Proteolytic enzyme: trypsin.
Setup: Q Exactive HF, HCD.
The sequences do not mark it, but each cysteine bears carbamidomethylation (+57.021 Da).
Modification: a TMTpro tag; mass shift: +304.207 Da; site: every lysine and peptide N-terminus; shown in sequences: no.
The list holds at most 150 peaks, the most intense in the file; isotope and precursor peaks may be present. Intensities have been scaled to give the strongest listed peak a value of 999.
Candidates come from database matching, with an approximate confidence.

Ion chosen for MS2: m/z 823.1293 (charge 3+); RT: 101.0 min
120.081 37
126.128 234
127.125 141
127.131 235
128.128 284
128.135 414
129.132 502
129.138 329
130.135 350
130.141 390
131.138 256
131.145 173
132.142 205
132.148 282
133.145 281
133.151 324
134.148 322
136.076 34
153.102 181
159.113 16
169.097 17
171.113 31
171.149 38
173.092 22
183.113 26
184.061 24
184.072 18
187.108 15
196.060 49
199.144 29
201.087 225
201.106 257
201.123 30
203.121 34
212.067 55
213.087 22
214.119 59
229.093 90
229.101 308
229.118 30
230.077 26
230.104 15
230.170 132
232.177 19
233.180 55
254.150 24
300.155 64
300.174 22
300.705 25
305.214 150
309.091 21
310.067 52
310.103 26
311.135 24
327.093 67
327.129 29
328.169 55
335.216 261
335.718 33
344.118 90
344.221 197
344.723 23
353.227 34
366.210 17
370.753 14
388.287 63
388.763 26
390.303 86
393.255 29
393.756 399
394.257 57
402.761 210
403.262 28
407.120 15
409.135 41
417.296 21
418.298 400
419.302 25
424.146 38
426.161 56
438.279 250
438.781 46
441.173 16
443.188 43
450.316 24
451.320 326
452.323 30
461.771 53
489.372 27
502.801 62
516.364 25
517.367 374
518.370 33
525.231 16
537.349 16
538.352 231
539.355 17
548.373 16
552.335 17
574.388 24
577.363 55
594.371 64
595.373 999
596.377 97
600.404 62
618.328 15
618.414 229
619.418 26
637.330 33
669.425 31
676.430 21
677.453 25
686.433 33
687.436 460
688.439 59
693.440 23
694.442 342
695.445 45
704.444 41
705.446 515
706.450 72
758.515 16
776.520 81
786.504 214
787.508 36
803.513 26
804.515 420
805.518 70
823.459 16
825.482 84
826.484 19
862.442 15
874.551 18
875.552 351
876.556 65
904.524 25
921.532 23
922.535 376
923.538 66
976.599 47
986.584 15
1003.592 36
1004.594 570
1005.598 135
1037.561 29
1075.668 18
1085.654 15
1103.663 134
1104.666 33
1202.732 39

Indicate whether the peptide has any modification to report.
No, nothing to report.

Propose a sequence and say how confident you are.
#1 LVTSVAEVVNNDPMVGSK, very high

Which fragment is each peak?
126.128 reporter ion
127.125 reporter ion
127.131 reporter ion
128.128 reporter ion
128.135 reporter ion
129.132 reporter ion
129.138 reporter ion
130.135 reporter ion
130.141 reporter ion
131.138 reporter ion
131.145 reporter ion
132.142 reporter ion
132.148 reporter ion
133.145 reporter ion
133.151 reporter ion
134.148 reporter ion
159.113 internal-SV-CO
169.097 internal-SV-H2O
171.113 internal-VA
171.149 internal-VV-CO
173.092 internal-AE-CO
183.113 internal-VT-H2O
187.108 internal-SV
199.144 internal-VV
201.087 internal-AE
201.106 internal-PM-CO
201.123 internal-VT
213.087 internal-DP
214.119 internal-VN
229.093 internal-NN
229.101 internal-PM
229.118 internal-EV
230.077 internal-ND
230.104 internal-PM+i
300.155 internal-VAE
305.214 intact tag
327.129 internal-NDP
328.169 internal-PMV
344.118 internal-NND
390.303 a1
418.298 b1
419.302 b1+i
441.173 internal-NNDP
443.188 internal-VNND
451.320 y1
452.323 y1+i
461.771 y6^2
489.372 a2
517.367 b2
518.370 b2+i
538.352 y2
539.355 y2+i
577.363 y3-H2O
595.373 y3
596.377 y3+i
600.404 b3-H2O
618.414 b3
619.418 b3+i
676.430 y4-H2O
677.453 a4
687.436 b4-H2O
688.439 b4-H2O+i
694.442 y4
695.445 y4+i
705.446 b4
706.450 b4+i
776.520 a5
786.504 b5-H2O
787.508 b5-H2O+i
804.515 b5
805.518 b5+i
825.482 y5
826.484 y5+i
875.552 b6
876.556 b6+i
904.524 y6-H2O
922.535 y6
923.538 y6+i
976.599 a7
986.584 b7-H2O
1004.594 b7
1005.598 b7+i
1037.561 y7
1075.668 a8
1085.654 b8-H2O
1103.663 b8
1104.666 b8+i
1202.732 b9

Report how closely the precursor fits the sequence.
The expected m/z is 823.1289, making the error +0.5 ppm.

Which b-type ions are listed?
b1, b2, b3, b4, b5, b6, b7, b8 and b9.

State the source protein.
Glycogen phosphorylase, liver form (Pygl, P09811), residues 623 to 640.

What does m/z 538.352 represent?
m/z 538.352, ion y2, the last 2 residues (SK), charge 1+.